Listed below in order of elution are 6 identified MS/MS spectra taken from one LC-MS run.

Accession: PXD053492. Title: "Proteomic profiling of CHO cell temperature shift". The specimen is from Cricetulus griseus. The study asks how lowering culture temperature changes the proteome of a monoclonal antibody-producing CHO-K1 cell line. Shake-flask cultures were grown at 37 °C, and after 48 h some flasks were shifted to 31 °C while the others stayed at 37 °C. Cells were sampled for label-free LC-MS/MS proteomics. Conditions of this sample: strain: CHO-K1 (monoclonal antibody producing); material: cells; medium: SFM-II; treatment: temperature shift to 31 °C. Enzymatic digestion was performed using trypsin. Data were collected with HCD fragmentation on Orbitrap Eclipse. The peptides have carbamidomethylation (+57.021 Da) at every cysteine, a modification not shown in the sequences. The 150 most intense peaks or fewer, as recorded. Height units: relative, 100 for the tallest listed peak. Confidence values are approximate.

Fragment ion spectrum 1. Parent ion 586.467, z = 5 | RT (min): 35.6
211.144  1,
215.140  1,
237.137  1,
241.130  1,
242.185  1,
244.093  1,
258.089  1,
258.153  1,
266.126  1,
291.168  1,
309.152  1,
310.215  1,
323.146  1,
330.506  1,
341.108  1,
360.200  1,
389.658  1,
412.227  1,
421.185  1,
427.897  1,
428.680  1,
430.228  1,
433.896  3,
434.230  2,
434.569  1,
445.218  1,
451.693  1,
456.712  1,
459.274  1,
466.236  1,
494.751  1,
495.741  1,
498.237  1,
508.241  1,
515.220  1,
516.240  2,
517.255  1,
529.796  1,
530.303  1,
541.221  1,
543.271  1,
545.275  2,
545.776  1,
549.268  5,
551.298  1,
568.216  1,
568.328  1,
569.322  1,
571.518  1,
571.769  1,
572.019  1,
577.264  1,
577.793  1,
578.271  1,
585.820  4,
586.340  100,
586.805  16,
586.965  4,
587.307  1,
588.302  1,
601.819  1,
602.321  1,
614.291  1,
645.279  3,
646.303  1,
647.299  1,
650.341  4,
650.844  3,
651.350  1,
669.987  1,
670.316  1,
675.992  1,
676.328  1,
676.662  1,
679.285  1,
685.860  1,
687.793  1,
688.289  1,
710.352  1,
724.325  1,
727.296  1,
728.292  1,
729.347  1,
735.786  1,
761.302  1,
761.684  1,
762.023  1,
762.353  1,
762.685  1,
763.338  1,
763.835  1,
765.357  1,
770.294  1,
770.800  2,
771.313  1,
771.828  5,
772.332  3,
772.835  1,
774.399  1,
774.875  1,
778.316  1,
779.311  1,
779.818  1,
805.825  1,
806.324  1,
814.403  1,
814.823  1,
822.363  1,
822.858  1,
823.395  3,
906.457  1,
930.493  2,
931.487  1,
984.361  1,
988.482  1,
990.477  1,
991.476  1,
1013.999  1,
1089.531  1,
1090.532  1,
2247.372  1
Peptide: TREEEPCPHSCSSAPLVTDKESPGEK selected as M+1
Confidence: high
Also possible: n/a
Calculated monoisotopic mass: 2926.3073 Da | Explained intensity: 20% | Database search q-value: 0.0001 | Precursor neutral mass: 2927.299 Da (M+1 peak) | Residues whose order the peaks leave open: T1-R2, P8-S12, P23-K26
Fragment assignments: 650.341 [y12++], 433.896 [y12+++], 645.279 [b5], 650.844 [y12++ isotope], 516.240 [b4], 434.230 [y12+++ isotope], 545.275 [y10++], 770.800 [b13-NH3++], 990.477 [y9], 770.294 [b13-H2O++], 762.023 [y21+++ isotope], 806.324 [b14-NH3++], 762.353 [y21+++ 2nd isotope], 517.255 [y5], 676.662 [y19+++ 2nd isotope], 761.684 [y21+++], 646.303 [y6], 1089.531 [y10], 601.819 [y11++], 805.825 [b14-H2O++], 651.350 [y12++ 2nd isotope], 545.776 [y10++ isotope], 430.228 [y4], 602.321 [y11++ isotope], 495.741 [y9++], 676.328 [y19+++ isotope], 675.992 [y19+++], 779.818 [b13++ isotope], 991.476 [y9 isotope], 323.146 [b5++], 774.399 [y7], 258.153 [b2], 779.311 [b13++], 762.685 [y21+++ 3rd isotope], 814.823 [b14++], 729.347 [y20+++], 445.218 [y8++], 685.860 [y13++], 1090.532 [y10 isotope], 724.325 [b6-H2O], 735.786 [b12++], 498.237 [b4-H2O], 310.215 [int(PLV)], 451.693 [b7++], 241.130 [b2-NH3], 412.227 [y4-H2O]

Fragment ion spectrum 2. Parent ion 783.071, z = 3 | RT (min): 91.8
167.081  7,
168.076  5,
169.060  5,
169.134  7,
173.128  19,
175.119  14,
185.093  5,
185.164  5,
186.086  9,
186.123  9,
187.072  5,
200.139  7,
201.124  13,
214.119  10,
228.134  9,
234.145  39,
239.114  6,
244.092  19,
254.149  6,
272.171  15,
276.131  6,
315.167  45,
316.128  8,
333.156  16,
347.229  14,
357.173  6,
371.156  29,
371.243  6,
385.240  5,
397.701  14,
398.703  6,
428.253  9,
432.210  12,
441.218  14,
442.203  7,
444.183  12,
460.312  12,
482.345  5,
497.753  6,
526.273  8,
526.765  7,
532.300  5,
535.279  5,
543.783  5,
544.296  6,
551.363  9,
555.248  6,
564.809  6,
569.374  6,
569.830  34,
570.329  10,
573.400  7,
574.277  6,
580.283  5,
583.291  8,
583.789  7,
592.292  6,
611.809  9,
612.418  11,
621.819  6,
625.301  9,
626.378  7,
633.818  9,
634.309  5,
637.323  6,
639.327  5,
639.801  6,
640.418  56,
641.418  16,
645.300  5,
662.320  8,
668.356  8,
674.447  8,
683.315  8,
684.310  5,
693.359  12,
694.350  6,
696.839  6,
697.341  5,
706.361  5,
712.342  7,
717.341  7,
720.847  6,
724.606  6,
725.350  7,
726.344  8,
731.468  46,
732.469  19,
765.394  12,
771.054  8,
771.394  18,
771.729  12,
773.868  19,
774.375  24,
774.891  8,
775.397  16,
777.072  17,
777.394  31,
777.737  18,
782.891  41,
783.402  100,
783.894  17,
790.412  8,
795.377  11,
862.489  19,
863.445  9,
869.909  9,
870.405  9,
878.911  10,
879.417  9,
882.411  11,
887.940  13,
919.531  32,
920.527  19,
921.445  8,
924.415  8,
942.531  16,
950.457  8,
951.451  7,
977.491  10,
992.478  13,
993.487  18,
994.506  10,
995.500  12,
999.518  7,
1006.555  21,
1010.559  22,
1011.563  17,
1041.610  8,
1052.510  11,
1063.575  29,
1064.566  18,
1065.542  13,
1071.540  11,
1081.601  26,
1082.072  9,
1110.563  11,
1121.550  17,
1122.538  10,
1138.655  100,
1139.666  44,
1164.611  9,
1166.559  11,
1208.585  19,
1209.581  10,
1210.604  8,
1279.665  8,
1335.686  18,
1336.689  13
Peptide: QGFQLTHSLGGGTGSGMGTLLISK
Confidence: high
Also possible: n/a
Calculated monoisotopic mass: 2346.2002 Da | Explained intensity: 34% | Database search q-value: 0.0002 | Precursor neutral mass: 2346.191 Da | Residues whose order the peaks leave open: Q1-G2, Q4-L9, S23-K24
Fragment assignments: 731.468 [y7], 315.167 [int(SLGG)], 234.145 [y2], 919.531 [y9], 777.394 [p-NH3+++], 1063.575 [y11], 1006.555 [y10], 920.527 [y9 isotope], 732.469 [y7 isotope], 862.489 [y8], 1335.686 [y15], 777.072 [p-H2O+++], 333.156 [b3], 441.218 [b8-H2O++], 347.229 [y3], 397.701 [b7-H2O++], 1336.689 [y15 isotope], 992.478 [b21-NH3++], 995.500 [b9-NH3], 444.183 [b4-NH3], 460.312 [y4], 795.377 [b7-NH3], 1166.559 [b12-NH3], 1052.510 [b10-NH3], 882.411 [b8-NH3], 878.911 [b19-H2O++], 994.506 [b9-H2O], 186.086 [b2], 228.134 [int(LGG)], 879.417 [b19-H2O++ isotope], 1164.611 [y12], 633.818 [b13-H2O++], 316.128 [b3-NH3], 583.291 [b12-H2O++], 662.320 [b14-H2O++], 526.273 [b10-H2O++], 674.447 [y6], 668.356 [y15++], 526.765 [b10-NH3++], 583.789 [b12-H2O++ isotope], 999.518 [y21-NH3++], 573.400 [y5], 497.753 [b9-H2O++], 592.292 [b12++], 168.076 [b2-H2O], 634.309 [b13-NH3++], 169.060 [b2-NH3], 535.279 [b10++], 532.300 [y11++]

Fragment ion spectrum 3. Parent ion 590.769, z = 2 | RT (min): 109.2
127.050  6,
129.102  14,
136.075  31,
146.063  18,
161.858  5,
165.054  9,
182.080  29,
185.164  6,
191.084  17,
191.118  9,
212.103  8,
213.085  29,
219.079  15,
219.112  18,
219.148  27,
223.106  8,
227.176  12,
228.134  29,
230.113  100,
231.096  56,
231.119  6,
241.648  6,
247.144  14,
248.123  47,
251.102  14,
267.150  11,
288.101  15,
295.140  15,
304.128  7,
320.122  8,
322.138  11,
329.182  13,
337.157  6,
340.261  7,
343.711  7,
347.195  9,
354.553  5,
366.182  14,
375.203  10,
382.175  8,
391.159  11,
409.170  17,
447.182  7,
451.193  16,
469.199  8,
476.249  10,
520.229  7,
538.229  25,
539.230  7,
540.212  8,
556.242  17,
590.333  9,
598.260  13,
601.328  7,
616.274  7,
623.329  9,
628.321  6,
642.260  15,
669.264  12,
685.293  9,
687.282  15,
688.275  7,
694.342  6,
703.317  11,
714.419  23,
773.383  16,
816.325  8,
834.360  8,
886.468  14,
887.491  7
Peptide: MSSYAFFVQT
Confidence: high
Also possible: n/a
Calculated monoisotopic mass: 1179.5270 Da | Explained intensity: 44% | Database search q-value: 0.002 | Precursor neutral mass: 1179.523 Da | Residues whose order the peaks leave open: M1-S2, S3-A5, Q9-T10
Fragment assignments: 230.113 [y2-H2O], 231.096 [y2-NH3], 248.123 [y2], 136.075 [Y immonium], 191.084 [a2], 409.170 [int(SSYA)], 288.101 [b3-H2O], 687.282 [b6], 219.079 [b2], 366.182 [int(AFF)], 329.182 [y3-H2O], 669.264 [b6-H2O], 322.138 [int(SYA)], 476.249 [y4-H2O], 375.203 [int(FVQ)], 347.195 [y3], 623.329 [y5-H2O], 834.360 [b7], 816.325 [b7-H2O], 382.175 [int(YAF)], 540.212 [b5], 304.128 [int(SYA-H2O)], 231.119 [y2-H2O isotope]

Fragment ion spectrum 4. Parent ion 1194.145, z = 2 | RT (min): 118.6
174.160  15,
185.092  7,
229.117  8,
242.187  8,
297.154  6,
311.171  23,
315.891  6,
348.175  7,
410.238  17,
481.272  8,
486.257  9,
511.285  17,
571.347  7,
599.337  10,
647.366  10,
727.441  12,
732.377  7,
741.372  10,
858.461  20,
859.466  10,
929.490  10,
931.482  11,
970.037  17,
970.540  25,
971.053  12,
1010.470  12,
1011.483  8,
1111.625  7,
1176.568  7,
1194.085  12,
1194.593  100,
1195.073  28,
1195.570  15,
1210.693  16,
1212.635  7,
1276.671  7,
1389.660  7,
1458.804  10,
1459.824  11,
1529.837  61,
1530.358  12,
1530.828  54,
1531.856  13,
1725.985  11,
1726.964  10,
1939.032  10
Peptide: VETGVLKPGMVVTFAPVNVTTEV
Confidence: high
Also possible: n/a
Calculated monoisotopic mass: 2386.2818 Da | Explained intensity: 53% | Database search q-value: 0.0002 | Precursor neutral mass: 2386.275 Da | Residues whose order the peaks leave open: V1-E2, T3-V5, P8-V11, T13-F14, P16-V17, N18-V19, T21-V23
Fragment assignments: 1529.837 [b15], 1530.828 [b15 isotope], 970.540 [b19++ isotope], 311.171 [int(PVN)], 858.461 [y8], 970.037 [b19++], 511.285 [int(PVNVT)], 410.238 [int(PVNV)], 1210.693 [b12], 727.441 [b7], 1725.985 [b17], 599.337 [b6], 929.490 [y9], 859.466 [y8 isotope], 647.366 [b13-H2O++], 1458.804 [b14], 486.257 [b5], 229.117 [b2], 242.187 [int(LK)], 1111.625 [b11], 348.175 [y3], 1276.671 [y12], 571.347 [a6]

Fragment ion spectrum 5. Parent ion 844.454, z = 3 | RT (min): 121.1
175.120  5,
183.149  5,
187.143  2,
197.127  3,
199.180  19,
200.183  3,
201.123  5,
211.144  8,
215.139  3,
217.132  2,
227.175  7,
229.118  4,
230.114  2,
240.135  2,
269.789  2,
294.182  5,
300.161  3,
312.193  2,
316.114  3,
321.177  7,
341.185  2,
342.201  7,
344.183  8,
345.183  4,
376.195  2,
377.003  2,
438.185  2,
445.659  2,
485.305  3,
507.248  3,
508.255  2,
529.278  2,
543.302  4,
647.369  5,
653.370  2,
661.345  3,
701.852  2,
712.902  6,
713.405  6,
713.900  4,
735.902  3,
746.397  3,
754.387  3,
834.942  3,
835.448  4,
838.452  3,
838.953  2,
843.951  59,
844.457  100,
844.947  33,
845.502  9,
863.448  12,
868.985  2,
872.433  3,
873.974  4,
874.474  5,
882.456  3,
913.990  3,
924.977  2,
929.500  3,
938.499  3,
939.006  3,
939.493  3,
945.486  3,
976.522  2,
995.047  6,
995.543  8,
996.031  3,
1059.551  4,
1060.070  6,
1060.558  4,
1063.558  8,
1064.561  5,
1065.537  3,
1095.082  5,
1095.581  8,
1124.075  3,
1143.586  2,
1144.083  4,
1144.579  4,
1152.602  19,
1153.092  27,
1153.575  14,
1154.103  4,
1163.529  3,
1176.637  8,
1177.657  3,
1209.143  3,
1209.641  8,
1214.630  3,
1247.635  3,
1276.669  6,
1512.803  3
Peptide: ILDAELEAELEKLSISEGGLVSSK selected as M+1
Confidence: high
Also possible: n/a
Calculated monoisotopic mass: 2529.3425 Da | Explained intensity: 29% | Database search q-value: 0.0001 | Protein: Charged multivesicular body protein 7 (Chmp7, G3GUZ0) | Precursor neutral mass: 2530.340 Da (M+1 peak) | Residues whose order the peaks leave open: E9-K12, S16-E17, G18-V21, S22-K24
Fragment assignments: 199.180 [a2], 1152.602 [y22++], 863.448 [y9], 1209.641 [y23++ isotope], 1095.581 [y21++ isotope], 995.543 [y19++ isotope], 1063.558 [y11], 1176.637 [y12], 227.175 [b2], 321.177 [y3], 342.201 [b3], 995.047 [y19++], 1064.561 [y11 isotope], 1095.082 [y21++], 874.474 [y17++ isotope], 647.369 [y7], 1144.083 [y22-NH3++], 1059.551 [y20++], 1144.579 [y22-NH3++ isotope], 873.974 [y17++], 939.006 [y18++ isotope], 1209.143 [y23++], 938.499 [y18++], 929.500 [y18-H2O++], 316.114 [int(DAE)], 838.452 [y16++], 200.183 [a2 isotope], 976.522 [y10], 1143.586 [y22-H2O++], 838.953 [y16++ isotope]

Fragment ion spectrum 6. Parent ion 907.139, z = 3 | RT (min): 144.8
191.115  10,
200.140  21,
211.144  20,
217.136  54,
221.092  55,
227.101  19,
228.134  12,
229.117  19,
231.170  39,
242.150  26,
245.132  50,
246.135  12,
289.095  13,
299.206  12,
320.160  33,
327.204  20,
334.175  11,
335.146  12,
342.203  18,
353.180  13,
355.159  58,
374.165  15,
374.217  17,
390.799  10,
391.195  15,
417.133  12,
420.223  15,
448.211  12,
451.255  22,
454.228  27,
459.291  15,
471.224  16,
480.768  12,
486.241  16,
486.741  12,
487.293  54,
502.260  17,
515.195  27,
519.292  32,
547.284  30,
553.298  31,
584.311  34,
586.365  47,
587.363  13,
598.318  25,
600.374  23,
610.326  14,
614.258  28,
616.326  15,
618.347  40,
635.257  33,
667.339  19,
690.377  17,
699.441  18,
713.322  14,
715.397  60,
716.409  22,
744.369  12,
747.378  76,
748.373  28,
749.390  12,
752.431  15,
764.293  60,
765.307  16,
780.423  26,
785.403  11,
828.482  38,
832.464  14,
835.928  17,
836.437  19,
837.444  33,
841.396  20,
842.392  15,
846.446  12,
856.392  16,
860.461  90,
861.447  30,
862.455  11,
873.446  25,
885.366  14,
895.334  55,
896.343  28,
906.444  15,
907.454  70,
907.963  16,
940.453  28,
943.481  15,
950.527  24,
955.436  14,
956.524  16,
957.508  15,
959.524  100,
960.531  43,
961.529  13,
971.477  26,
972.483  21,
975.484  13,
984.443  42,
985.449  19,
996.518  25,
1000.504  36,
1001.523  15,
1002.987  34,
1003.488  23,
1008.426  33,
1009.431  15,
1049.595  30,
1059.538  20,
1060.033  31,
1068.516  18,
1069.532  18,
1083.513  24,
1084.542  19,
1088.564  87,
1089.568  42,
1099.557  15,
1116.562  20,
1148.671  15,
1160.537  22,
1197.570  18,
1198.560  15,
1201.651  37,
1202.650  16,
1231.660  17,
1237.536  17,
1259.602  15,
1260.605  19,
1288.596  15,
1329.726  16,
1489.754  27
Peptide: LMEPIYLVEIQCPEQVVGGIYGVL
Confidence: high
Also possible: n/a
Calculated monoisotopic mass: 2718.4012 Da | Explained intensity: 33% | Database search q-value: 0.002 | Precursor neutral mass: 2718.395 Da | Residues whose order the peaks leave open: L1-M2, E3-P4, P13-I20, Y21-G22, V23-L24
Fragment assignments: 959.524 [b8], 860.461 [b7], 1088.564 [b9], 747.378 [b6], 355.159 [int(PEQ)], 487.293 [int(PIYL)], 217.136 [a2], 245.132 [b2], 960.531 [b8 isotope], 1089.568 [b9 isotope], 231.170 [y2], 1201.651 [b10], 584.311 [b5], 320.160 [int(YGV)], 553.298 [int(PEQVV)], 454.228 [int(PEQV)], 1489.754 [b12], 515.195 [int(QCPE)], 451.255 [y4], 327.204 [int(QVV)], 342.203 [int(LVE)], 1329.726 [b11], 1202.650 [b10 isotope], 471.224 [b4], 391.195 [int(GGIY)], 832.464 [a7], 961.529 [b8 2nd isotope], 246.135 [b2 isotope], 228.134 [int(GGI)], 334.175 [int(GIY)]